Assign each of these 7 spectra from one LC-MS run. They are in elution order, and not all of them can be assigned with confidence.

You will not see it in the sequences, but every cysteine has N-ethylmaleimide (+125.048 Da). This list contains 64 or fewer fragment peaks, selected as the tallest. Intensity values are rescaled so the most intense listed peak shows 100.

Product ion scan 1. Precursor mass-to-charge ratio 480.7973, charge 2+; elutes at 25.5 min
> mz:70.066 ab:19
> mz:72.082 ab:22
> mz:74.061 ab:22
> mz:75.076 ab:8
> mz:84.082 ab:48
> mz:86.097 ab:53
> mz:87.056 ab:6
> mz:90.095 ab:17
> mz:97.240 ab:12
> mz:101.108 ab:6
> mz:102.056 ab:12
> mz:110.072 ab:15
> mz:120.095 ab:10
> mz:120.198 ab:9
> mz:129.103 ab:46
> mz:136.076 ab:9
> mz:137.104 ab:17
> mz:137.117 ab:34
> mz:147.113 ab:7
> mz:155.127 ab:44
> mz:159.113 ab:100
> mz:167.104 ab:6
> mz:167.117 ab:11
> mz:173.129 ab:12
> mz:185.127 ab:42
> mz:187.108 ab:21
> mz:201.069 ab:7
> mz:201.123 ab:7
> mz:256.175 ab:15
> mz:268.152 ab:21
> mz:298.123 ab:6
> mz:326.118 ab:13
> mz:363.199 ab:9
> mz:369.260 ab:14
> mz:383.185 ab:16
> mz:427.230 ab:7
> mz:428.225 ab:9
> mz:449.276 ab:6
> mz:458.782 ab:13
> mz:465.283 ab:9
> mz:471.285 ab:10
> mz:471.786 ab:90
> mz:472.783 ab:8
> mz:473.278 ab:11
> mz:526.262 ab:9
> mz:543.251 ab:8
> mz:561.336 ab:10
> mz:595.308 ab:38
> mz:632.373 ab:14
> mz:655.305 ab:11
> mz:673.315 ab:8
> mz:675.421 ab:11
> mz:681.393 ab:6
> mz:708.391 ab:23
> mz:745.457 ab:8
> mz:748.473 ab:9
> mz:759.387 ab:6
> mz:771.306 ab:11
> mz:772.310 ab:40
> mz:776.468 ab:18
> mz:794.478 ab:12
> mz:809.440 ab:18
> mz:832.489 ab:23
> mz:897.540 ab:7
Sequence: KSLAVTSVR - 0.80
Annotated peaks:
y5 561.336
y6 632.373
y7 745.457
y8 832.489
y2-H2O 256.175
a1 101.108
precursor-H2O++ 471.786
V immonium 72.082
T immonium 74.061
K-NH3 immonium 84.082
L/I immonium 86.097

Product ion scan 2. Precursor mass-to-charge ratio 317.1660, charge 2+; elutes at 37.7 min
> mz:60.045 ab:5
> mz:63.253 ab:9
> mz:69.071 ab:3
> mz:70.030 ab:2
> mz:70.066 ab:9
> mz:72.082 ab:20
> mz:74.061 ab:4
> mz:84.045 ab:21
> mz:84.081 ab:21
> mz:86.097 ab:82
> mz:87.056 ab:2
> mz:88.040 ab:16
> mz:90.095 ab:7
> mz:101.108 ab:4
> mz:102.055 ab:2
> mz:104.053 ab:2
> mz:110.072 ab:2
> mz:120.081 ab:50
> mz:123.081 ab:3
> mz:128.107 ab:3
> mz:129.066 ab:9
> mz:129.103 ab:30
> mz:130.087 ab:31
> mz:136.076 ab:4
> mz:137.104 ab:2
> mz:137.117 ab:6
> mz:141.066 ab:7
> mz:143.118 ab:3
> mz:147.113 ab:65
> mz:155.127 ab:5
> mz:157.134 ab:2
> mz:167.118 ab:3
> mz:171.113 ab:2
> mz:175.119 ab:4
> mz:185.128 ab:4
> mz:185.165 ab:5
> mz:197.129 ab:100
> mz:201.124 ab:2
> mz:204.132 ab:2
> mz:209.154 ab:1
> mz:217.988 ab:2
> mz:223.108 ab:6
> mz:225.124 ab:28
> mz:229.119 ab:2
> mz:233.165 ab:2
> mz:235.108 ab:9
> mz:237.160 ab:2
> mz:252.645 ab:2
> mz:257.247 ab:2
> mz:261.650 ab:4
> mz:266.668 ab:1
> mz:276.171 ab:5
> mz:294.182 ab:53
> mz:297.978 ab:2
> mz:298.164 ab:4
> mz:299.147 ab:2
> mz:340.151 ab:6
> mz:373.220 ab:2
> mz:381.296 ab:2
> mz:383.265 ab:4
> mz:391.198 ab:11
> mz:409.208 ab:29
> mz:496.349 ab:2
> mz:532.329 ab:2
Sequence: no confident match

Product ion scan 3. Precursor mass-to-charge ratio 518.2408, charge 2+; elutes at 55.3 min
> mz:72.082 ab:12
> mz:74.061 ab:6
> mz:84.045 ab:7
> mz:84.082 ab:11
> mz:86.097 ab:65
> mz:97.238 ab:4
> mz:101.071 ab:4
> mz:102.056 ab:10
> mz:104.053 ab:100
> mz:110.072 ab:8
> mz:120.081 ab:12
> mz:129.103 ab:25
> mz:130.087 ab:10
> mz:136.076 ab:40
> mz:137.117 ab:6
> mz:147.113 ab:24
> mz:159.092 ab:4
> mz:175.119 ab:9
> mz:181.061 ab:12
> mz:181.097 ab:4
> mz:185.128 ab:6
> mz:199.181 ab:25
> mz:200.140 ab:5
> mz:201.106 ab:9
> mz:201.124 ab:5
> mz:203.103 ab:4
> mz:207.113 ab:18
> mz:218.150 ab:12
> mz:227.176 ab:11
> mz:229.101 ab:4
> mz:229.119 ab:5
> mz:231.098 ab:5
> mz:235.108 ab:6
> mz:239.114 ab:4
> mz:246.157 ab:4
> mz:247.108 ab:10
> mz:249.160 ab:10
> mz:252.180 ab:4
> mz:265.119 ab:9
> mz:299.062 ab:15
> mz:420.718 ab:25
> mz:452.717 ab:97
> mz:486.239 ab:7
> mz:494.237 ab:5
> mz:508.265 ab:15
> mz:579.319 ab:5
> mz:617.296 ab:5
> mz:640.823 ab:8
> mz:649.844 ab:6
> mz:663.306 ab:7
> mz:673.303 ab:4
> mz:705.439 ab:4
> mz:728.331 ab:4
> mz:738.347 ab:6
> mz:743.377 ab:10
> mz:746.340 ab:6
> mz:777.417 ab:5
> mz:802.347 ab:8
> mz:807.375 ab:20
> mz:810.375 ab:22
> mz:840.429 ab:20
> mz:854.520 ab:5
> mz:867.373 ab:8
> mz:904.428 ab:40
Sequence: MPCM(ox)TIAK - 0.99
Error: +6.9 ppm | Explained intensity: 57% | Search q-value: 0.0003 | Residues the ladder does not order: M4-I6
Annotated peaks:
y1 147.113
y2 218.150
y5 579.319
y6 807.375
y7 904.428
y7++ 452.717
b2 229.101
y1-H2O 129.103
y1-NH3 130.087
y2-H2O 200.140
y2-NH3 201.124
y6-CH4SO 743.377
y7-CH4SO 840.429
y7-CH4SO++ 420.718
a2 201.106
precursor-CH4SO++ 486.239
internal-IA 185.128
T immonium 74.061
K-NH3 immonium 84.082
L/I immonium 86.097
M immonium 104.053

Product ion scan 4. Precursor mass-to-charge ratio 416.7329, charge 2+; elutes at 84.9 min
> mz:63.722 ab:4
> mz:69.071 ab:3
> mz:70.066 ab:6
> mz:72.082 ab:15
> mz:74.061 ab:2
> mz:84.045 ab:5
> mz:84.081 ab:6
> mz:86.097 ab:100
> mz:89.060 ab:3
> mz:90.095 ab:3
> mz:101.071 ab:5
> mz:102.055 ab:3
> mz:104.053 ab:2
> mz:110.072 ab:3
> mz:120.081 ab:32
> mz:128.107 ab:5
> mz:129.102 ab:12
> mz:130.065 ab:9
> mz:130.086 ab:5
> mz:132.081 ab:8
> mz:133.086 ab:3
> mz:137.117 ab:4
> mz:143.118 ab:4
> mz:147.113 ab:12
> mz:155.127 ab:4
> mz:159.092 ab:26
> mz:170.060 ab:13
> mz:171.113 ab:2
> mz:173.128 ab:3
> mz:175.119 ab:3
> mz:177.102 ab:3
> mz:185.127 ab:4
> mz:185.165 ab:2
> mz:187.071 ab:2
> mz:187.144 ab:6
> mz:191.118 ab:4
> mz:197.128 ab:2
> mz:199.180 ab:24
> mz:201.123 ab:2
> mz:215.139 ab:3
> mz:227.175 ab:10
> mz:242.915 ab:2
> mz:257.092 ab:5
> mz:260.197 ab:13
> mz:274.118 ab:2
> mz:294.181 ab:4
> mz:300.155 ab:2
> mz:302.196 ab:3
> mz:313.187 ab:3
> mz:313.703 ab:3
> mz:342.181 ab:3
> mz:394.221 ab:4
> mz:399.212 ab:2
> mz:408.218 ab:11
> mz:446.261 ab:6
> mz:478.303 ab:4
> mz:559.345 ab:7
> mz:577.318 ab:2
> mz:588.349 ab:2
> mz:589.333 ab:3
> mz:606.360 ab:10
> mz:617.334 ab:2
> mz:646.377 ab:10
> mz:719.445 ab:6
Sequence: WSLGELK - 0.80
Annotated peaks:
y1 147.113
y2 260.197
y4 446.261
y5 559.345
y6 646.377
b2 274.118
y1-H2O 129.102
y1-NH3 130.086
precursor-NH3++ 408.218
internal-LG-CO 143.118
internal-LG 171.113
internal-SL-CO 173.128
internal-GE 187.071
internal-SL 201.123
internal-LGE 300.155
E-H2O immonium 84.045
K-NH3 immonium 84.081
L/I immonium 86.097
E immonium 102.055
W immonium 159.092

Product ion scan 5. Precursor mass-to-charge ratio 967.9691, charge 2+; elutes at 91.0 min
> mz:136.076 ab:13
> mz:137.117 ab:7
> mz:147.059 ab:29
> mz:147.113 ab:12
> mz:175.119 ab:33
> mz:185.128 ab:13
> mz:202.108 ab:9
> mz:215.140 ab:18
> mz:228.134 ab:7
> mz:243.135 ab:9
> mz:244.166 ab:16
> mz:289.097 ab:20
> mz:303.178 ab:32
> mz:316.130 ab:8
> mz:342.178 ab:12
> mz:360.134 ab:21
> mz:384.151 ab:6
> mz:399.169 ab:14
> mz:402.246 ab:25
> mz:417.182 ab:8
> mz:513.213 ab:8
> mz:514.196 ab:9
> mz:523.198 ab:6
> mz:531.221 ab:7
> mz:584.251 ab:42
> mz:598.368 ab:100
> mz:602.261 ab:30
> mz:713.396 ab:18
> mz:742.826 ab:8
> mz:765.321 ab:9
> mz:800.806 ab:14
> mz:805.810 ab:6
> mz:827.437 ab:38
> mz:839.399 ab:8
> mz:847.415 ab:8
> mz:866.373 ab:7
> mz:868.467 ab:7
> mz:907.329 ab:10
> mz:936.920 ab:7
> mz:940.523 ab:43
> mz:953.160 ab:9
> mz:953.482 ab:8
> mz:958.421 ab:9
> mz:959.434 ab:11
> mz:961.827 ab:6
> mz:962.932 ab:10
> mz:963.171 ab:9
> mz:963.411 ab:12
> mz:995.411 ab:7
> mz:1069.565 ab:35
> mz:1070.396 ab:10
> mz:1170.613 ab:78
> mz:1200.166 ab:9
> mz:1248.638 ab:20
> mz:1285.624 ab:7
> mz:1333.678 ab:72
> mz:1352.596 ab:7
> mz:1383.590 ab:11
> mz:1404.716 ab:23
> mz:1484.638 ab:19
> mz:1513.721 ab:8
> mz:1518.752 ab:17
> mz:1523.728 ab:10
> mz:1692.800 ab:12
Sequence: no reliable match

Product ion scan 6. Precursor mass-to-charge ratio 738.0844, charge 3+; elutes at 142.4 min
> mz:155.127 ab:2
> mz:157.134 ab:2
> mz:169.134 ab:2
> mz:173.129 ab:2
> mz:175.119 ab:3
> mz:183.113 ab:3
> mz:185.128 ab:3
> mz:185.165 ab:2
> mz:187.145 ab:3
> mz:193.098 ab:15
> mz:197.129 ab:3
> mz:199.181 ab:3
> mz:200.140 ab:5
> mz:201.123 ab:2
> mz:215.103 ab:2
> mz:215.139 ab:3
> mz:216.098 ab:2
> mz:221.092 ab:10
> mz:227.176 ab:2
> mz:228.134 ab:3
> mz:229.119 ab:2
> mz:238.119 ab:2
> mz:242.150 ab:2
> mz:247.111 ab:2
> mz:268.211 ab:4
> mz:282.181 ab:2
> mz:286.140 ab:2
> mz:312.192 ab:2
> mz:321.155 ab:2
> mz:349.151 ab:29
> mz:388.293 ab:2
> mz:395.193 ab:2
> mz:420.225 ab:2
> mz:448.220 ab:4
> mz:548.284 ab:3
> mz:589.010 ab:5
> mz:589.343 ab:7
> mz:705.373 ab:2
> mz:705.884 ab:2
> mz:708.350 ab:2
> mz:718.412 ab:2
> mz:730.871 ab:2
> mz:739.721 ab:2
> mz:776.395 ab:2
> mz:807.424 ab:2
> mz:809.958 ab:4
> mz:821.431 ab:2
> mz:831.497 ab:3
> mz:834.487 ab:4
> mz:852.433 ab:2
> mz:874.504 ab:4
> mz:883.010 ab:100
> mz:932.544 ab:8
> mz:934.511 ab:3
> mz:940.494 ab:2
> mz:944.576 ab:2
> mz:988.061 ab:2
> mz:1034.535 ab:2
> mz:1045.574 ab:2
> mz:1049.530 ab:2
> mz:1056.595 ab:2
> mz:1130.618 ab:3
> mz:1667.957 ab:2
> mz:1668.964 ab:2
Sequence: GYQVPPAEIEALLLTNDKIK - 0.90
Error: +7.4 ppm | Explained intensity: 73% | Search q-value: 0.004 | Residues the ladder does not order: G1-Y2, P6-L12, T15-D17, K18-K20
Annotated peaks:
y3 388.293
y6 718.412
y7 831.497
y8 944.576
y15 1667.957
y15++ 834.487
y16++ 883.010
y17++ 932.544
b2 221.092
b3 349.151
b4 448.220
y16-NH3++ 874.504
y18-NH3++ 988.061
a2 193.098
a3 321.155
a4 420.225
internal-AL-CO 157.134
internal-VP-CO 169.134
internal-AL 185.128
internal-LT-CO 187.145
internal-VP 197.129
internal-LL-CO 199.181
internal-QV-CO 200.140
internal-LT 215.139
internal-TN 216.098
internal-LL 227.176
internal-QV 228.134
internal-PPAE 395.193
y15 13C 1668.964

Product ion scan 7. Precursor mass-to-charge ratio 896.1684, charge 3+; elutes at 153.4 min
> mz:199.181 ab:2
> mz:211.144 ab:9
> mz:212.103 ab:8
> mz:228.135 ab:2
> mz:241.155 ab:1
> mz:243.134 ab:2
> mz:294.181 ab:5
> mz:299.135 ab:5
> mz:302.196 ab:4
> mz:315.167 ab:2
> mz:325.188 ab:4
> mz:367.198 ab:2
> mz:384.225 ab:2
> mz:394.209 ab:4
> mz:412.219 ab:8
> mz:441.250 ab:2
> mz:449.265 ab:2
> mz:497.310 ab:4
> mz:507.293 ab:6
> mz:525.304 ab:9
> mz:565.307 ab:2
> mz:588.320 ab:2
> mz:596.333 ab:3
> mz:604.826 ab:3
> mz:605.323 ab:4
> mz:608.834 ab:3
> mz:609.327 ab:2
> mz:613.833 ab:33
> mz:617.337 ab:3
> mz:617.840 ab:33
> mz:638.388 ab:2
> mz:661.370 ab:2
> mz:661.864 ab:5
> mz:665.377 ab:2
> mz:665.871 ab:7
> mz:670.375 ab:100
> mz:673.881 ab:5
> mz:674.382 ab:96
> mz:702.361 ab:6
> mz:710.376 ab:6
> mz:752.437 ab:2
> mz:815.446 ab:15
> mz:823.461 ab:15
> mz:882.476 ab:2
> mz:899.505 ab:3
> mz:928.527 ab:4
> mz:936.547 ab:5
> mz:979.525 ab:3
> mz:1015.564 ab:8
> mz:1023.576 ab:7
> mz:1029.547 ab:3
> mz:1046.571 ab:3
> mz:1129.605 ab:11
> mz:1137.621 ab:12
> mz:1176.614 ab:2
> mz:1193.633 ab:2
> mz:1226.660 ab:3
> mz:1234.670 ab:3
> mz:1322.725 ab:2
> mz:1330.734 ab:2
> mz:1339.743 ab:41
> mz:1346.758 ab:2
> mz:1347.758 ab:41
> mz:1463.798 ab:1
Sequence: none found

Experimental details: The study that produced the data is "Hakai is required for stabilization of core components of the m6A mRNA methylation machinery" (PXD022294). The biological source of the sample is Drosophila melanogaster. Sample details: strain: S2R+; material: cells; silac mix: Hakai knockdown (heavy) vs lacZ control knockdown (light), forward. The proteins had been digested by trypsin. Spectra from Q Exactive Plus, fragmentation method HCD.